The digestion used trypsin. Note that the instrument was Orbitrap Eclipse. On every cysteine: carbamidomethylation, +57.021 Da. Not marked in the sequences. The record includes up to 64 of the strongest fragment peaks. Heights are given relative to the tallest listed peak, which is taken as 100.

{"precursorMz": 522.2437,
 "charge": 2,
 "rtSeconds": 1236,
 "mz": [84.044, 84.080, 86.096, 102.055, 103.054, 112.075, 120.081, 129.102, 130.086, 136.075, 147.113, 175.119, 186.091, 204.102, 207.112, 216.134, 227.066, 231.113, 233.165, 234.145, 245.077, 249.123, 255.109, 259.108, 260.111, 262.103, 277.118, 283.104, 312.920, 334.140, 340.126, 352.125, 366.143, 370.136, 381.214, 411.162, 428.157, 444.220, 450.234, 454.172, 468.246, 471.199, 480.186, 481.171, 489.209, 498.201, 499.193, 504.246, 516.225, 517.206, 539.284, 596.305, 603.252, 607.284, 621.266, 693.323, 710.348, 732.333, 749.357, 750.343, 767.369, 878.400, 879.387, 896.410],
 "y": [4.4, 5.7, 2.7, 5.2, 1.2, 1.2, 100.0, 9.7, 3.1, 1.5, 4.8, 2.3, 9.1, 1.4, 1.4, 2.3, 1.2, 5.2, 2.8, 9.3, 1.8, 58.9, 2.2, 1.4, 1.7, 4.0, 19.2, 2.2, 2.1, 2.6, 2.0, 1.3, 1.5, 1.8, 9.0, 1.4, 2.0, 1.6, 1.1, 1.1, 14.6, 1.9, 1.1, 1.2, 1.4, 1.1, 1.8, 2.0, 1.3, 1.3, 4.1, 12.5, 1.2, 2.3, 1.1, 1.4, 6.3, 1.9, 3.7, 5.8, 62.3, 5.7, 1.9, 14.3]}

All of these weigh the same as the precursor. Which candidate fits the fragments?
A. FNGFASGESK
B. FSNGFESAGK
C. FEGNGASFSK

The answer is C.

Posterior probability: 99%
Matched peaks: 120.081: imm F, 767.369: y8, 249.123: a2, 277.118: b2, 468.246: y4, 896.410: y9, 596.305: y6, 129.102: y1-H2O, 234.145: y2, 381.214: y3, 710.348: y7, 750.343: y8-NH3, 84.080: imm K-NH3, 878.400: y9-H2O, 102.055: imm E, 147.113: y1, 84.044: imm E-H2O, 539.284: y5, 749.357: y8-H2O, 130.086: y1-NH3, 334.140: b3, 216.134: y2-H2O, 879.387: y9-NH3, 693.323: y7-NH3, 259.108: b2-H2O, 450.234: y4-H2O